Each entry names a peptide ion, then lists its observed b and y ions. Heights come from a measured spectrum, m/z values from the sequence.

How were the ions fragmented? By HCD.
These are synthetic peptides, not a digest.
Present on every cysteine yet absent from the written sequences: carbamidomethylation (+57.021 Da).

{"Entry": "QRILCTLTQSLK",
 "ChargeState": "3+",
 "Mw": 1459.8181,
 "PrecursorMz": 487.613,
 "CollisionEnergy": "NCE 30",
 "peak_list": [[147.1128,20,"y1"],[199.6292,1,"b3²⁺"],[238.1474,1,"y4²⁺"],[256.1712,6,"b4²⁺"],[260.1969,9,"y2"],[285.1670,9,"b2"],[288.6712,1,"y5²⁺"],[336.1865,7,"b5²⁺"],[347.2289,21,"y3"],[386.7104,2,"b6²⁺"],[398.2510,22,"b3"],[475.2875,13,"y4"],[511.3351,46,"b4"],[576.3351,100,"y5"],[671.3657,17,"b5"],[689.4192,32,"y6"],[772.4134,30,"b6"],[790.4669,29,"y7"],[885.4975,4,"b7"],[950.4976,7,"y8"]]}

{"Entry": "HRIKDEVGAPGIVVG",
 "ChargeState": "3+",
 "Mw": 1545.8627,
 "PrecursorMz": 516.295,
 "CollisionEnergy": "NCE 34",
 "peak_list": [[175.1077,52,"y2"],[274.1761,2,"y3"],[294.1673,5,"b2"],[325.6903,1,"b5²⁺"],[390.2116,1,"b6²⁺"],[407.2514,2,"b3"],[439.7458,2,"b7²⁺"],[468.2565,2,"b8²⁺"],[503.7751,30,"b9²⁺"],[535.3463,2,"b4"],[552.3015,4,"b10²⁺"],[580.8122,100,"b11²⁺"],[627.3586,1,"y13²⁺"],[637.3542,100,"b12²⁺"],[650.3733,4,"b5"],[686.8884,24,"b13²⁺"],[779.4158,4,"b6"],[878.4843,5,"b7"],[935.5057,3,"b8"],[1006.5428,23,"b9"],[1160.6171,7,"b11"],[1273.7012,3,"b12"]]}

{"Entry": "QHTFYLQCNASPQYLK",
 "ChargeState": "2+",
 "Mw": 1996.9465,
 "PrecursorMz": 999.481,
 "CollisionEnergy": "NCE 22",
 "peak_list": [[147.1128,4,"y1"],[260.1969,18,"y2"],[266.1248,58,"b2"],[367.1725,29,"b3"],[423.2602,16,"y3"],[514.2408,15,"b4"],[648.3715,100,"y5"],[677.3042,29,"b5"],[735.4036,48,"y6"],[790.3882,41,"b6"],[806.4407,6,"y7"],[869.8857,19,"b14²⁺"],[918.4468,27,"b7"],[920.4836,8,"y8"],[926.4278,30,"b15²⁺"],[935.4512,23,"y15²⁺"],[1080.5143,52,"y9"],[1208.5729,52,"y10"],[1263.5575,9,"b10"],[1321.6569,36,"y11"],[1350.5896,38,"b11"],[1484.7202,28,"y12"]]}

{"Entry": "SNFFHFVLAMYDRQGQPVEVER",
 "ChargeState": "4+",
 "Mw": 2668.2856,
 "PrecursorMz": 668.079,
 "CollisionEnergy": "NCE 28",
 "peak_list": [[175.1190,12,"y1"],[202.0822,20,"b2"],[364.7005,64,"y6²⁺"],[403.2299,12,"y3"],[496.7531,6,"b8²⁺"],[532.2716,67,"b9²⁺"],[532.2725,67,"y4"],[597.7919,8,"b10²⁺"],[599.3204,14,"y10²⁺"],[631.3409,12,"y5"],[656.8339,33,"y11²⁺"],[725.3652,11,"y18³⁺"],[728.3937,85,"y6"],[738.3655,100,"y12²⁺"],[803.8857,82,"y13²⁺"],[823.4108,28,"y20³⁺"],[839.4043,74,"y14²⁺"],[861.4252,15,"y21³⁺"],[879.4148,44,"b7"],[907.4276,7,"b15²⁺"],[971.4568,58,"b16²⁺"],[992.4988,26,"b8"],[1019.0148,9,"y17²⁺"],[1063.5360,34,"b9"],[1194.5764,8,"b10"]]}

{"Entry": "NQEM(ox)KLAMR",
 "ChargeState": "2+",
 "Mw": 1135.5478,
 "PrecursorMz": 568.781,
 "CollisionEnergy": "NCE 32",
 "peak_list": [[175.1190,87,"y1"],[243.1088,95,"b2"],[306.1594,31,"y2"],[372.1514,24,"b3"],[377.1966,79,"y3"],[447.7304,20,"y7²⁺"],[490.2806,71,"y4"],[511.7597,41,"y8²⁺"],[618.3755,61,"y5"],[765.4109,40,"y6"],[894.4536,100,"y7"]]}

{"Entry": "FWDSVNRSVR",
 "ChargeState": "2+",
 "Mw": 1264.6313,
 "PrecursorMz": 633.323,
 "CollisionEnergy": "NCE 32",
 "peak_list": [[175.1190,41,"y1"],[334.1550,16,"b2"],[361.2194,7,"y3"],[409.2356,100,"y7²⁺"],[449.1819,7,"b3"],[466.7491,10,"y8²⁺"],[559.7887,8,"y9²⁺"],[905.4265,5,"b7"],[932.4908,6,"y8"],[1091.5269,11,"b9"]]}

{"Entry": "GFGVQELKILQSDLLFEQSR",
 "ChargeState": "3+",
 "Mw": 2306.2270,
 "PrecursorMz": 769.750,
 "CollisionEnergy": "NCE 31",
 "peak_list": [[175.1190,26,"y1"],[205.0972,21,"b2"],[262.1186,44,"b3"],[262.1510,8,"y2"],[333.6639,6,"y5²⁺"],[361.1870,10,"b4"],[390.2060,23,"y6²⁺"],[390.2096,23,"y3"],[489.2456,5,"b5"],[519.2521,30,"y4"],[543.3213,5,"b10²⁺"],[666.3206,100,"y5"],[668.3488,9,"y11²⁺"],[731.3723,6,"b7"],[779.4046,54,"y6"],[788.9383,10,"y13²⁺"],[845.4803,12,"y14²⁺"],[892.4887,27,"y7"],[910.0016,8,"y15²⁺"],[972.5513,18,"b9"],[974.0309,16,"y16²⁺"],[1007.5156,20,"y8"],[1052.0758,6,"y18²⁺"],[1085.6354,16,"b10"],[1094.5476,33,"y9"],[1222.6062,28,"y10"],[1335.6903,20,"y11"],[1448.7744,10,"y12"]]}

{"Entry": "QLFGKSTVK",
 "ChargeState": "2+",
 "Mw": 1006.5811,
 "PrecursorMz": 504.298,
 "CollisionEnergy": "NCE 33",
 "peak_list": [[147.1128,51,"y1"],[242.1499,16,"b2"],[246.1812,10,"y2"],[310.1923,4,"y6²⁺"],[347.2289,7,"y3"],[383.7265,28,"y7²⁺"],[389.2183,4,"b3"],[431.2451,2,"b8²⁺"],[434.2609,27,"y4"],[440.2686,5,"y8²⁺"],[562.3559,10,"y5"],[574.3348,2,"b5"],[619.3774,59,"y6"],[661.3668,1,"b6"],[766.4457,100,"y7"],[861.4828,4,"b8"],[879.5298,10,"y8"]]}

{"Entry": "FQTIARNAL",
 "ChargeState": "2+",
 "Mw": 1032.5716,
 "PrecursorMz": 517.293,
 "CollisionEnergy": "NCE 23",
 "peak_list": [[132.1019,2,"y1"],[203.1390,1,"y2"],[276.1343,50,"b2"],[317.1819,1,"y3"],[329.2057,1,"y6²⁺"],[377.1819,9,"b3"],[379.7296,1,"y7²⁺"],[416.2272,3,"b7²⁺"],[443.7589,4,"y8²⁺"],[451.7458,11,"b8²⁺"],[473.2831,5,"y4"],[490.2660,1,"b4"],[544.3202,19,"y5"],[561.3031,1,"b5"],[657.4042,20,"y6"],[717.4042,2,"b6"],[758.4519,100,"y7"],[831.4471,3,"b7"],[886.5105,2,"y8"],[902.4843,3,"b8"]]}